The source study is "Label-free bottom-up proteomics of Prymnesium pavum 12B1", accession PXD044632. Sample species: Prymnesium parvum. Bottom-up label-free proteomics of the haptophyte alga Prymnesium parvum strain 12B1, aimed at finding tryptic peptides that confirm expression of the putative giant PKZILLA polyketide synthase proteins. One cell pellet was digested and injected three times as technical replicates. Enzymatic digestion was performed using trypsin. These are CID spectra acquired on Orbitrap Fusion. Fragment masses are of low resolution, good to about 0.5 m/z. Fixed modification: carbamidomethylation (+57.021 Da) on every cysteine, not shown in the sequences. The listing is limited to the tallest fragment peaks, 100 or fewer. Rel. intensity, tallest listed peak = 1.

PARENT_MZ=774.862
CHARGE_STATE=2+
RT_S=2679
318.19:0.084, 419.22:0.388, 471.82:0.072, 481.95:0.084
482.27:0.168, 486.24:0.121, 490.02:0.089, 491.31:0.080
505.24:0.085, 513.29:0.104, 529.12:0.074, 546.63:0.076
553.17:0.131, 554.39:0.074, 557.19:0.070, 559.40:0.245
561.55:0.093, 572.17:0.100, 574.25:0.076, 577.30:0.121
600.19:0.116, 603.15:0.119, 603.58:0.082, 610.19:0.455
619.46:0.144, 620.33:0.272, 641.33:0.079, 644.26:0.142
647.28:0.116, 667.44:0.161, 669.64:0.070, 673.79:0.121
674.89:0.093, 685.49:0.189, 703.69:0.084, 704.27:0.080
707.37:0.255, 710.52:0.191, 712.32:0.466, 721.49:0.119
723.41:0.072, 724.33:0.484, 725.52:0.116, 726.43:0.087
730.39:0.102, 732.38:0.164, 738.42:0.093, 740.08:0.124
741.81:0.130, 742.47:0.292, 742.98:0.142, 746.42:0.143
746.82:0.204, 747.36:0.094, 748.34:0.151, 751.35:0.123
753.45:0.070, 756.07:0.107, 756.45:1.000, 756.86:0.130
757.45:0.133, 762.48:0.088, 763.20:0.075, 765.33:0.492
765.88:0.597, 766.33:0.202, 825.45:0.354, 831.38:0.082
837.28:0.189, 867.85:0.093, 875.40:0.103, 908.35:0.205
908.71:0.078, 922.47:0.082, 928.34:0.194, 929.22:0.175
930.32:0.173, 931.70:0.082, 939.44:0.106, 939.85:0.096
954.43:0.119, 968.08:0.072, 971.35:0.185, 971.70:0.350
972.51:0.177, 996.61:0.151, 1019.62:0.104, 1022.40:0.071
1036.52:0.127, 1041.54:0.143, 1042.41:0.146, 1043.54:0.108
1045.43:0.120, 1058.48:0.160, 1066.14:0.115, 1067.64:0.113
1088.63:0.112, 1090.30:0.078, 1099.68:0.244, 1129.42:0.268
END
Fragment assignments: 482.27 y3 +CM[Oxidation]R | 553.17 y4 +A | 610.19 y5 +G | 724.33 y6 +N | 837.28 y7 +I | 419.22 y7(2+) | 908.35 y8 +A | 1036.52 y9 +Q | 513.29 b5 | 641.33 b6 +Q | 712.32 b7 +A | 825.45 b8 +I | 939.44 b9 +N | 765.88 precursor-18(2+) | 725.52 y6 13C
Best hit: ALQEAQAINGACM[Oxidation]R, 99%
Modified residues: oxidation on M13; Chemical formula: C61H105N21O22S2; Theoretical neutral mass: 1547.7184 Da; Backbone bonds with an ion: 7 of 13; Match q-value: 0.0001; Taxon: Prymnesium parvum; Observed mass: 1547.709 Da; Order not shown by the fragments: A1-A5, C12-R14